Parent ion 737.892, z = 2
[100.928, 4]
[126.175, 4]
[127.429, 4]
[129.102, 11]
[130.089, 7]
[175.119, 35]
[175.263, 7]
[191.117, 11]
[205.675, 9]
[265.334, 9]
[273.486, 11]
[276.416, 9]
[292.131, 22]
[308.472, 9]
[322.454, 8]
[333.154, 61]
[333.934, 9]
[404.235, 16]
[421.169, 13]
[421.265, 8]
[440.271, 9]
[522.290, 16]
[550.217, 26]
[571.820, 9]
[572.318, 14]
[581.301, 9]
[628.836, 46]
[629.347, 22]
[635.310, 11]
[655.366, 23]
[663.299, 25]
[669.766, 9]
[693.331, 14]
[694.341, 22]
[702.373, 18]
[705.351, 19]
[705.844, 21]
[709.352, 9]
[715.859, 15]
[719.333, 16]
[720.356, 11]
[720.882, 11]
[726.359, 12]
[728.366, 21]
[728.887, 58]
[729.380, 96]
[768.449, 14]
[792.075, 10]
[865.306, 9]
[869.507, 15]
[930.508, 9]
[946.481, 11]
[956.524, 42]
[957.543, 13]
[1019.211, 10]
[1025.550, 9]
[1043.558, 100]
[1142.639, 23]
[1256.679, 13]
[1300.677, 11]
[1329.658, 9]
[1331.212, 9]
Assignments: 175.12: y1, 191.12: a2, 333.15: b3, 440.27: y3, 522.29: y9 2+, 571.82: y10 2+, 628.84: y11 2+, 655.37: y5, 702.37: y12 2+, 728.89: precursor-H2O 2+, 729.38: precursor-NH3 2+, 768.45: y6, 869.51: y7, 956.52: y8, 1025.55: y9-H2O, 1043.56: y9, 1142.64: y10, 1256.68: y11, 1300.68: b12
Best candidate: AFNVSSTLSQHKR, 99%
Mods: none; Formula: C63H103N21O20; Calculated mass: 1473.7688 Da; Measured neutral mass: 1473.769 Da

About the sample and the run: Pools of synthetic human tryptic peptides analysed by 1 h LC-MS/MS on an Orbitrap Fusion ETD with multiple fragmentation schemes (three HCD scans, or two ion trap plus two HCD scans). Conditions of this sample: run type: standard. Fragmentation = HCD. The peptides are synthetic standards.